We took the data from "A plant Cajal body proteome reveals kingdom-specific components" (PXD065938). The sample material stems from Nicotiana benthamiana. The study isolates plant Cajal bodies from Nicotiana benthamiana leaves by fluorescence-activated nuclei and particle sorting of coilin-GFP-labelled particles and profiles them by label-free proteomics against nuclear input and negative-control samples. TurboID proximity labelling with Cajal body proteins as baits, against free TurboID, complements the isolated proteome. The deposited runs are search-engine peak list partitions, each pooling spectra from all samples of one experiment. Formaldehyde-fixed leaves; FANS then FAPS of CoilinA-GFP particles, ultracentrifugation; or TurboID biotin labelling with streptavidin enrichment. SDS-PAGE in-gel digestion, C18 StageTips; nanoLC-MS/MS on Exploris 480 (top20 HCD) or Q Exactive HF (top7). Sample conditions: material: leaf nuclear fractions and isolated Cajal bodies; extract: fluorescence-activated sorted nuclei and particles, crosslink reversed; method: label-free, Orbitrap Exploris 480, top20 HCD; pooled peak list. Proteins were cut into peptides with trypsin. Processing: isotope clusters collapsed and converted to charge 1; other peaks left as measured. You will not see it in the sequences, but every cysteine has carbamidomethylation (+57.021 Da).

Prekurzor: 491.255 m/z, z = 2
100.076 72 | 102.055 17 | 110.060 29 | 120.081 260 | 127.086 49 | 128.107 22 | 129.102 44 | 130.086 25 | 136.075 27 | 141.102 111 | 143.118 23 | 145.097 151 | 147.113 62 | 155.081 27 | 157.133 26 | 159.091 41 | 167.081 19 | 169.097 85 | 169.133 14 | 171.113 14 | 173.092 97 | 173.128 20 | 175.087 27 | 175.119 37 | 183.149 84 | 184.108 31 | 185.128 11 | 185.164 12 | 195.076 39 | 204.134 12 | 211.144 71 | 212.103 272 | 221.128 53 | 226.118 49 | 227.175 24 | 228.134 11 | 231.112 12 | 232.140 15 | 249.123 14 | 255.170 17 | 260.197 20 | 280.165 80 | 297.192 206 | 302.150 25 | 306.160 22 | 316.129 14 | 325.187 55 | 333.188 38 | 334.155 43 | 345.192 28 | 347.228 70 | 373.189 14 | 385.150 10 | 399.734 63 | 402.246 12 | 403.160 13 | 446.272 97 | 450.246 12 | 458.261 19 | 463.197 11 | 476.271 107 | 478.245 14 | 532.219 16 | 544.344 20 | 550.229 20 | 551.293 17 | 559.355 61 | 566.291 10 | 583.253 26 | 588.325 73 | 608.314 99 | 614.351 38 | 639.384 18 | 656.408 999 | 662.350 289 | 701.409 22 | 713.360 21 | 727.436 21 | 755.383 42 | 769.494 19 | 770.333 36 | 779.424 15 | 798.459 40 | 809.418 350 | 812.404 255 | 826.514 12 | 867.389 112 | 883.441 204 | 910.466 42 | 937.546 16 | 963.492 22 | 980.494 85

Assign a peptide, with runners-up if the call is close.
ATFWESIK
Conf.: 0.99

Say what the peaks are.
809.418  y6
662.350  y5
120.081  imm. F
145.097  a2
476.271  y4
173.092  b2
347.228  y3
147.113  y1
129.102  y1-H2O
910.466  y7
159.091  imm. W
155.081  b2-H2O
302.150  b3-H2O
130.086  y1-NH3
550.229  int(FWES)
260.197  y2
458.261  y4-H2O
102.055  imm. E
403.160  int(WES)
463.197  int(FWE)
385.150  int(WES-H2O)

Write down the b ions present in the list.
b2.

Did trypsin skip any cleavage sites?
No, none.